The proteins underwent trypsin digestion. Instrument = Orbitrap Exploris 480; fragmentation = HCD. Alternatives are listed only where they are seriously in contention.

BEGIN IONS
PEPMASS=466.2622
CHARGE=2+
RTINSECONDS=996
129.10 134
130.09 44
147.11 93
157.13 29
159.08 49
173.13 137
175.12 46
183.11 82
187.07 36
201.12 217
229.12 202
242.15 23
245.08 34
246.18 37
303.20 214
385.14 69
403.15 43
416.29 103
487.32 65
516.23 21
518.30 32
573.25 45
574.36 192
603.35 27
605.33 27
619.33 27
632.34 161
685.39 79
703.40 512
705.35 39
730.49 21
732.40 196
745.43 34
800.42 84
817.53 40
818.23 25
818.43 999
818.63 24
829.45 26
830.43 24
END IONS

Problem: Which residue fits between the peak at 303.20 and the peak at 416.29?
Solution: Difference 113.09, in line with leucine or isoleucine (L/I) (residue mass 113.08).

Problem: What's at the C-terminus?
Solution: Lysine, K.

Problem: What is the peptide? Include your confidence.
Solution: IDESAIGVK, firm, 99%

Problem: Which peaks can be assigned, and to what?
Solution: 147.11 [y1], 246.18 [y2], 303.20 [y3], 416.29 [y4], 487.32 [y5], 574.36 [y6], 703.40 [y7], 818.43 [y8], 229.12 [b2], 516.23 [b5], 129.10 [y1-18], 130.09 [y1-17], 685.39 [y7-18], 800.42 [y8-18], 201.12 [a2], 159.08 [int SA], 242.15 [int AIG], 245.08 [int DE], 403.15 [int DESA]

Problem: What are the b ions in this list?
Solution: b2 and b5.

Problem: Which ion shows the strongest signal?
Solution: Peak m/z 818.43 -> y8: the last 8 residues (DESAIGVK), charge 1+.

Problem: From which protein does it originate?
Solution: Probable membrane transporter protein (DVU_0251, Q72FG3, Nitratidesulfovibrio vulgaris), residues 166 to 174.

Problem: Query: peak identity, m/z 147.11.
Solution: At m/z 147.11 the ion is y1, which denotes the last residue (K), charge 1+.